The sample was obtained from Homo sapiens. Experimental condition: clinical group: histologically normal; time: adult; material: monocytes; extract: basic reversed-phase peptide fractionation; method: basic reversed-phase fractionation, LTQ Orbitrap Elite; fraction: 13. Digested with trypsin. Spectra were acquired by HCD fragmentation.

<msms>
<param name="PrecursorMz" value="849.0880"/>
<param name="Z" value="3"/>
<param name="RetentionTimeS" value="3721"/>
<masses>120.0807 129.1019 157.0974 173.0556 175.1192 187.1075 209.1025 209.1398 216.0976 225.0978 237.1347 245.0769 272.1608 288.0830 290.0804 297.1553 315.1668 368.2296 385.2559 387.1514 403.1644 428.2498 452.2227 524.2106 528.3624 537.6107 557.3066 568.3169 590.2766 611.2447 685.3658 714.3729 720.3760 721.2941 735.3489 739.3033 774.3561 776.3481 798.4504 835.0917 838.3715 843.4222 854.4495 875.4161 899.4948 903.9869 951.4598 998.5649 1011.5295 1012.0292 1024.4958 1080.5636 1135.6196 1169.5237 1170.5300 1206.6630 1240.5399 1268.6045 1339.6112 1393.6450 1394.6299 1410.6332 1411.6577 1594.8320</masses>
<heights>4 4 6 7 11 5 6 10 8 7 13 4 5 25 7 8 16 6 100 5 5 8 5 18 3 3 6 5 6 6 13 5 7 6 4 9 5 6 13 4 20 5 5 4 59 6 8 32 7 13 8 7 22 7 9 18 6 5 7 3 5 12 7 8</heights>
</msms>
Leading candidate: [Carbamyl]-EDVHSQVIC[Carbamidomethyl]EVAHVTLQGDPLR
ID confidence: near certain
Modifications: carbamylation on the N-terminus and carbamidomethylation on C9
Molecular formula: C107H173N33O37S
Explained intensity: 82%
Bond coverage: 18 of 21
Neutral mass: 2544.242 Da
Residues the ladder does not order: C9-E10, G18-D19, P20-L21
Peak identities:
  173.0556 b1
  175.1192 y1
  209.1025 internal AH
  209.1398 internal VH-CO
  216.0976 internal SQ
  225.0978 internal HS
  237.1347 internal VH
  288.0830 b2
  290.0804 internal C[Carbamidomethyl]E
  297.1553 internal SQV-H2O
  315.1668 internal SQV
  368.2296 y3-NH3
  385.2559 y3
  387.1514 b3
  403.1644 internal IC[Carbamidomethyl]E
  428.2498 internal SQVI
  524.2106 b4
  557.3066 y5
  568.3169 y10^2+
  611.2447 b5
  685.3658 y6
  720.3760 y19^3+
  721.2941 b6-H2O
  739.3033 b6
  774.3561 b13^2+
  798.4504 y7
  838.3715 b7
  843.4222 precursor-NH3^3+
  854.4495 y15^2+
  899.4948 y8
  903.9869 y16^2+
  951.4598 b8
  998.5649 y9
  1011.5295 y18^2+
  1012.0292 y18^2+ isotope
  1135.6196 y10
  1206.6630 y11
  1240.5399 b10
  1339.6112 b11
  1410.6332 b12
  1594.8320 y14